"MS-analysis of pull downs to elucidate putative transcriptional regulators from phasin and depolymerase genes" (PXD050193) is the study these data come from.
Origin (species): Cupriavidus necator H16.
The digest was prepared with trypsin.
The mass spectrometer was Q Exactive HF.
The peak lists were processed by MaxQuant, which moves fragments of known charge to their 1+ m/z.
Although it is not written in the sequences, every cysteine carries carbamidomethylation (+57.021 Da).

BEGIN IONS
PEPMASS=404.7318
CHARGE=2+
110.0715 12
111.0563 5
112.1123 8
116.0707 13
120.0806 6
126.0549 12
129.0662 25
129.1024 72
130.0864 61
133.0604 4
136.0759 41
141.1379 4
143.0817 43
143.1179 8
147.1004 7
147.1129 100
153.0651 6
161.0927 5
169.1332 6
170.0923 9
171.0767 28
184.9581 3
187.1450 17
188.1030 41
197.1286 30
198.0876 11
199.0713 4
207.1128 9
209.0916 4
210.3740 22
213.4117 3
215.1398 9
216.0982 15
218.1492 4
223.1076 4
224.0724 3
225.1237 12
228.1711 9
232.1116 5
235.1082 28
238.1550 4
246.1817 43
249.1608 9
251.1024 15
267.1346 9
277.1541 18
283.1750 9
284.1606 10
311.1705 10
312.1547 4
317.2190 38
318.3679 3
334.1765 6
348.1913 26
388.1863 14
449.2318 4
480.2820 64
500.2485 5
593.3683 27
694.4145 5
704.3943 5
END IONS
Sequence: NTLYAVK
Conf.: very strong
Other possibilities: none in contention
PTMs: none | Chemical formula: C37H61N9O11 | Precursor mass error: -0.0 ppm | Intensity explained: 67% | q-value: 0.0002 | From protein: Chaperone protein DnaK (dnaK, Q0K757) | Position in protein: 64-70 | Precursor neutral mass: 807.449 Da
Annotated peaks:
129.1024,y1-H2O
130.0864,y1-NH3
136.0759,imm Y
147.1129,y1
187.1450,internal TL-CO
188.1030,a2
197.1286,internal TL-H2O
198.0876,b2-H2O
199.0713,b2-NH3
207.1128,internal YA-CO
215.1398,internal TL
216.0982,b2
228.1711,y2-H2O
235.1082,internal YA
246.1817,y2
249.1608,internal LY-CO
277.1541,internal LY
311.1705,b3-H2O
312.1547,b3-NH3
317.2190,y3
334.1765,internal YAV
348.1913,internal LYA
480.2820,y4
593.3683,y5
694.4145,y6